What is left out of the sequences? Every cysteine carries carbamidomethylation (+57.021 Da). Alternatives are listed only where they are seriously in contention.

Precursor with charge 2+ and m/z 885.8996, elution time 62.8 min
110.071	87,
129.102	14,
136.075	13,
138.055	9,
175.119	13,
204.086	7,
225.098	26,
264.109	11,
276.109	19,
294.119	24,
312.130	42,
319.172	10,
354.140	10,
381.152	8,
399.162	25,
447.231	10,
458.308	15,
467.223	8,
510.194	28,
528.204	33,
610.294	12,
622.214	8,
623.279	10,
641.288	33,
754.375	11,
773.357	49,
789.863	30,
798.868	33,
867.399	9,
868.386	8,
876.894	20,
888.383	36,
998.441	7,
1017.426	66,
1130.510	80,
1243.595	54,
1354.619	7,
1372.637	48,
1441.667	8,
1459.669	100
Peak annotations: 110.07 -> imm. H, 136.08 -> imm. Y, 175.12 -> y1, 225.10 -> internal SH, 294.12 -> b3-H2O, 312.13 -> b3, 319.17 -> y3, 354.14 -> internal HSE, 381.15 -> b4-H2O, 399.16 -> b4, 447.23 -> y4, 467.22 -> internal HSEL, 510.19 -> b5-H2O, 528.20 -> b5, 610.29 -> y5, 623.28 -> b6-H2O, 641.29 -> b6, 754.38 -> b7, 773.36 -> y6, 789.86 -> y13-H2O 2+, 798.87 -> y13 2+, 876.89 -> precursor-H2O 2+, 888.38 -> y7, 998.44 -> b9, 1017.43 -> y8, 1130.51 -> y9, 1243.60 -> y10, 1354.62 -> y11-H2O, 1372.64 -> y11, 1441.67 -> y12-H2O, 1459.67 -> y12
Top hit: SSHSELLEDYYQSGR
How sure: almost certain
Molecular formula: C75H111N21O29
Share of listed intensity explained: 90%

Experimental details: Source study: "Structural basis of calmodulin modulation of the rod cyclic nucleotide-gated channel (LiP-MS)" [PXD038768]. The analysed material came from Bos taurus. Sample conditions: material: rod outer segment membranes. Digested with trypsin. Fragment spectra were generated by HCD and measured on Orbitrap Exploris 480.